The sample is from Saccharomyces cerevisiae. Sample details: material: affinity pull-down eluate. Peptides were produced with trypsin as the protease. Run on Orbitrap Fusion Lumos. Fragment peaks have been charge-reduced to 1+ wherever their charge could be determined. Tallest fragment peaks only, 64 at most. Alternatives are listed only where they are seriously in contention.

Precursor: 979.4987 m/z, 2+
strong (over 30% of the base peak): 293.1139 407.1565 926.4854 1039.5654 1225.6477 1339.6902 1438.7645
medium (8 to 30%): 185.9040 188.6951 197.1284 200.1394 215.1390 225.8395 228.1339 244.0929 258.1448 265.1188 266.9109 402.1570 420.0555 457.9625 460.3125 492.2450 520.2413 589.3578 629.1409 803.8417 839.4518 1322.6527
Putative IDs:
- YENLVNWLSSYESLIK	confident, 99%
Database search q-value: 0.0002; Protein: Transcription initiation factor TFIID subunit 2 (TAF2, P23255); Position in protein: 1045-1060; Protein's organism: Saccharomyces cerevisiae; Observed mass: 1956.983 Da; Order not fixed by the main ion series: Y1-E2, S10-Y11, S13-K16
Ion assignments:
int. NL-CO	200.1394
int. NL	228.1339
int. EN	244.0929
a2	265.1188
b2	293.1139
b3	407.1565
y4	460.3125
a4	492.2450
b4	520.2413
y5	589.3578
y7	839.4518
y8	926.4854
y9	1039.5654
y10	1225.6477
y11-NH3	1322.6527
y11	1339.6902
y12	1438.7645